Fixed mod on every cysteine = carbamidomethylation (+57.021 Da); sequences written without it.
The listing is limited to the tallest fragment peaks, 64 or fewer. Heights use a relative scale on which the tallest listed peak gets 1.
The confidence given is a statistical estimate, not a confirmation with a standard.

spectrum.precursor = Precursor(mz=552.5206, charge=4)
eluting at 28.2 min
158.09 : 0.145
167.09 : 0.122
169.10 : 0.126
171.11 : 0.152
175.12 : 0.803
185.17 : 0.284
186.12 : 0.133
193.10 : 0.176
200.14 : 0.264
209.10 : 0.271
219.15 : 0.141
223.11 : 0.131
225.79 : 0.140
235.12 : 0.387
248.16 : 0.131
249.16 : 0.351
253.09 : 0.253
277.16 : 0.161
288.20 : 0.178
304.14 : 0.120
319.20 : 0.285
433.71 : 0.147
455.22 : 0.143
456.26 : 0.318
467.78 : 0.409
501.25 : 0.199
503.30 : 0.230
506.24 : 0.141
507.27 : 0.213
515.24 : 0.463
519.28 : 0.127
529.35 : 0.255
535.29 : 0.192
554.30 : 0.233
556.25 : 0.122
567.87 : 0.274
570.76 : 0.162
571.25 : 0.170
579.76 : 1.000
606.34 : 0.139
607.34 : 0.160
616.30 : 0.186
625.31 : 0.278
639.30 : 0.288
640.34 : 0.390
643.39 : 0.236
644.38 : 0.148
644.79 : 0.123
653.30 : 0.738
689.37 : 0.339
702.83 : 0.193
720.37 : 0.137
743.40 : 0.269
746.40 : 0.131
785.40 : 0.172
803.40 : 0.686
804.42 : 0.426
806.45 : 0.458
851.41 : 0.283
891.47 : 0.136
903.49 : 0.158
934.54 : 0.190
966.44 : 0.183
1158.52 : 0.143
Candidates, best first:
1. KRHEEEGYEFVYSPHATK (prob. 99%)
Theoretical neutral mass: 2206.0443 Da; Precursor error: +4.1 ppm; Source protein: Threonine--tRNA ligase (thrS, A0ABY6I2I6); Observed mass: 2206.053 Da
Peaks accounted for:
  248.16 y_2+
  277.16 y_5++
  319.20 y_3+
  433.71 b_7++
  456.26 y_4+
  506.24 b_8-H2O++
  515.24 b_8++
  570.76 b_9-H2O++
  571.25 b_9-NH3++
  579.76 b_9++
  640.34 y_6+
  644.79 b_10-NH3++
  653.30 b_10++
  702.83 b_11++
  785.40 y_7-H2O+
  803.40 y_7+
  1158.52 b_9+

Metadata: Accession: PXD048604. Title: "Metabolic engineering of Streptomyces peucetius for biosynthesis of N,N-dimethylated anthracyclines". The biological source of the sample is Streptomyces peucetius subsp. caesius. Protease used: trypsin. Data were collected with HCD fragmentation on Q Exactive HF.